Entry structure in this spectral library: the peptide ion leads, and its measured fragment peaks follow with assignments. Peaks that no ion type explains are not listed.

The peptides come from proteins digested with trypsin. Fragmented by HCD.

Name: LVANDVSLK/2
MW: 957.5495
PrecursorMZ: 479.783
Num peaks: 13
129.1027 28 y1-H2O
130.0866 19 y1-NH3
147.1132 35 y1
185.1654 100 a2
201.1244 5 internal-SL
213.1604 26 b2
260.1981 8 y2
301.1140 11 internal-AND
347.2293 22 y3
446.2979 11 y4
675.3660 14 y6
746.4067 100 y7
845.4705 23 y8
Confidence: 0.99

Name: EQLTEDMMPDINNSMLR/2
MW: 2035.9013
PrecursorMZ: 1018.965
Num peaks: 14
175.1192 9 y1
240.0977 19 b2-H2O
258.1084 28 b2
342.1779 8 internal-INN
346.1230 9 internal-TED
353.1808 11 b3-H2O
371.1926 11 b3
734.3561 10 y6
847.4437 16 y7
1059.5238 100 y9
1190.5627 23 y10
1321.6127 7 y11
1436.6329 13 y12
1666.7263 8 y14
Confidence: 0.90